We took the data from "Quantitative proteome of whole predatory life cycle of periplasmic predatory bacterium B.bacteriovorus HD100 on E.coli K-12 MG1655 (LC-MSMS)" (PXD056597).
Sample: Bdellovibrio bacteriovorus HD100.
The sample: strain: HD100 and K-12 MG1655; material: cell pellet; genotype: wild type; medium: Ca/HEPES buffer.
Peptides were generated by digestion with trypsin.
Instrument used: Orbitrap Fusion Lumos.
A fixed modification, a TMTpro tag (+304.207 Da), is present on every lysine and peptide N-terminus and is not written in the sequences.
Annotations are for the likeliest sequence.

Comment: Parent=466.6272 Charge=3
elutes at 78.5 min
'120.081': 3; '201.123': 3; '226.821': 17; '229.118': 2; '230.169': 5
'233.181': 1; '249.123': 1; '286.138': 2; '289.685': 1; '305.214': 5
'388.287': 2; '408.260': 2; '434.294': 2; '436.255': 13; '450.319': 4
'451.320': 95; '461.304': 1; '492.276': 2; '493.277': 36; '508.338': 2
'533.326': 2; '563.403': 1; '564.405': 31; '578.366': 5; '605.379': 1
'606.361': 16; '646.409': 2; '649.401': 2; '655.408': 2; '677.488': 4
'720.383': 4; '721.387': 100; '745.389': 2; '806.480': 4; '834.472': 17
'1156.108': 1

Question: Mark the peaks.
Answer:
* 451.320 = y1
* 564.405 = y2
* 677.488 = y3
* 436.255 = b1
* 493.277 = b2
* 606.361 = b3
* 721.387 = b4
* 834.472 = b5
* 434.294 = y1-NH3
* 408.260 = a1
* 578.366 = a3
* 806.480 = a5
* 201.123 = internal-ID-CO
* 229.118 = internal-ID
* 286.138 = internal-GID
* 305.214 = intact tag

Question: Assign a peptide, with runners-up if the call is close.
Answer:
1. MGIDLIK (0.99)

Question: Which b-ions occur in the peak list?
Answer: b1, b2, b3, b4 and b5.

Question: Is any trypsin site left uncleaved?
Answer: No missed sites.

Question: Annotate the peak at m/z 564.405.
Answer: That peak, m/z 564.405, is y2: the last 2 residues (IK), charge 1+.